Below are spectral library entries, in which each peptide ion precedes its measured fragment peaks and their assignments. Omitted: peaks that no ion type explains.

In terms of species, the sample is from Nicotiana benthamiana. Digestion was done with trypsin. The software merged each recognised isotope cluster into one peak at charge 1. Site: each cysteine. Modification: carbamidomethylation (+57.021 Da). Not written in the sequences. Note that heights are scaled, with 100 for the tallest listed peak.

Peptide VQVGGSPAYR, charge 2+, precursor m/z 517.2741
- 136.076,6 = imm Y
- 175.119,9 = y1
- 200.139,7 = a2
- 211.108,15 = b2-NH3
- 228.134,47 = b2
- 506.272,9 = y4
- 650.323,6 = y6
- 707.348,63 = y7
- 806.415,100 = y8
- 916.463,12 = y9-H2O
- 917.447,10 = y9-NH3
Estimated probability: 99%

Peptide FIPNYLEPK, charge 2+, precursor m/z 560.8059
- 120.081,36 = imm F
- 129.102,6 = y1-H2O
- 130.086,2 = y1-NH3
- 136.076,4 = imm Y
- 147.113,6 = y1
- 184.108,2 = int(PN-CO)
- 212.103,15 = int(PN)
- 226.155,2 = y2-H2O
- 233.165,50 = a2
- 244.166,18 = y2
- 261.160,9 = b2
- 277.154,2 = int(YL)
- 325.187,2 = int(IPN)
- 355.197,5 = y3-H2O
- 373.209,3 = y3
- 375.167,10 = int(PNY)
- 486.292,3 = y4
- 488.250,4 = int(IPNY)
- 617.293,18 = int(PNYLE)
- 649.355,9 = y5
- 763.400,14 = y6
- 843.425,5 = y7-NH3
- 860.451,100 = y7
Estimated probability: 99%